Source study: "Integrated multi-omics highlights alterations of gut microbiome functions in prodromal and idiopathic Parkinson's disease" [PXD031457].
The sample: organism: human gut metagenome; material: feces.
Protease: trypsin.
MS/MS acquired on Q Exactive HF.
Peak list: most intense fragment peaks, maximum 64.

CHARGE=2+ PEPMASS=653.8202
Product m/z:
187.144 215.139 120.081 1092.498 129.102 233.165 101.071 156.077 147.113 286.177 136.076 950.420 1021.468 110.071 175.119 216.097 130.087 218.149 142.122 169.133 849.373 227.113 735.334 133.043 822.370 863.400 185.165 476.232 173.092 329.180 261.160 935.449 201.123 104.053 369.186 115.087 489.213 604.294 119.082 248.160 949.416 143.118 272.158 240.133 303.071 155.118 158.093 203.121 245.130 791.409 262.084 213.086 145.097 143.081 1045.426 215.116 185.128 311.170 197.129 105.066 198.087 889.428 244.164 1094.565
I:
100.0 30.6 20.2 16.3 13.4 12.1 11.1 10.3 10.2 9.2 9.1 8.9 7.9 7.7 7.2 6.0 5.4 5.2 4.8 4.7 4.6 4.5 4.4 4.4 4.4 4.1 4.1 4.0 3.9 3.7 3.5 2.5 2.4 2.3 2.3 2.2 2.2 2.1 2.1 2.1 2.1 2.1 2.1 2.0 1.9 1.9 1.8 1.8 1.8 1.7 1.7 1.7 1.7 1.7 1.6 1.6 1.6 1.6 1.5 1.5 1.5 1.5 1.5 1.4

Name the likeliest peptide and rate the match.
TIAATNMQEEAK
Estimated confidence: secure
Alternative assignments: none found

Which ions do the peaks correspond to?
y1 = 147.113; y2 = 218.149; y4 = 476.232; y5 = 604.294; y6 = 735.334; y7 = 849.373; y8 = 950.420; y9 = 1021.468; y10 = 1092.498; b2 = 215.139; b3 = 286.177; y1-H2O = 129.102; y1-NH3 = 130.087; y2-NH3 = 201.123; y3-H2O = 329.180; b2-H2O = 197.129; a2 = 187.144; internal AA-CO = 115.087; internal AA = 143.081; internal AT-CO = 145.097; internal AT = 173.092; internal IA = 185.128; internal TN-H2O = 198.087; internal TN = 216.097; imm Q = 101.071; imm M = 104.053

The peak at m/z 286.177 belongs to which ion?
Ion b3 is the peak at m/z 286.177: the first 3 residues (TIA), charge 1+.